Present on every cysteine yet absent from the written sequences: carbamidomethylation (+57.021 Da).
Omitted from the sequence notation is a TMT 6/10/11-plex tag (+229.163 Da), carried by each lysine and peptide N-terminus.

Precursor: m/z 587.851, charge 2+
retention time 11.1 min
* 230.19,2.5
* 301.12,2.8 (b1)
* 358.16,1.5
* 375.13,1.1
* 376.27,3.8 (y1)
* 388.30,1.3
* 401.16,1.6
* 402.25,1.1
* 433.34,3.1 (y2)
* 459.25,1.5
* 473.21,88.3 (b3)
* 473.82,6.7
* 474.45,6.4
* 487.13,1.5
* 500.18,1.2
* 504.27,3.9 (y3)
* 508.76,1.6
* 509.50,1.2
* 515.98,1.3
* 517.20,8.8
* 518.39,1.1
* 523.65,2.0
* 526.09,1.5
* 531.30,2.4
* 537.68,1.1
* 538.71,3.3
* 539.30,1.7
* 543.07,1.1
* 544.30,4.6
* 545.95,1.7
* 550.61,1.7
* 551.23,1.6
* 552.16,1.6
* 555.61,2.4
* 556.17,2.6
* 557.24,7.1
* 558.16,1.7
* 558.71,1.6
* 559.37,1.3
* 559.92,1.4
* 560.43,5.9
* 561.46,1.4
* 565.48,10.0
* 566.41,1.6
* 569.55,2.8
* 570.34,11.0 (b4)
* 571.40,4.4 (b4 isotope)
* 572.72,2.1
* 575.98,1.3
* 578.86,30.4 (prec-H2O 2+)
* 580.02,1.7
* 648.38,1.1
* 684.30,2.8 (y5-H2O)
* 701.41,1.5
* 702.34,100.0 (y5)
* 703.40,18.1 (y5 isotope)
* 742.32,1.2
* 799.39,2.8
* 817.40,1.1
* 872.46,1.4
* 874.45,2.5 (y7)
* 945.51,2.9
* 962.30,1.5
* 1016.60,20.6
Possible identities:
#1 AGDPTAGK [confident, 99%]
Modified residues: only the fixed ones
Share of listed intensity explained: 65%
Bond coverage: 6 of 7
From protein: PTS system glucose-specific EIICB component (ptsG, P69788)
Location: 242-249

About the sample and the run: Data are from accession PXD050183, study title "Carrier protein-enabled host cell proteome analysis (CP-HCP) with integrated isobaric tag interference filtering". The analysed material came from Escherichia coli. Recorded for this sample: strain: DH5-alpha; material: cell lysate digest; medium: LB broth. The protein sample was treated with trypsin for digestion. Which instrument and fragmentation? Orbitrap Fusion and CID. Low-resolution MS/MS; allow 0.5 m/z on fragment masses.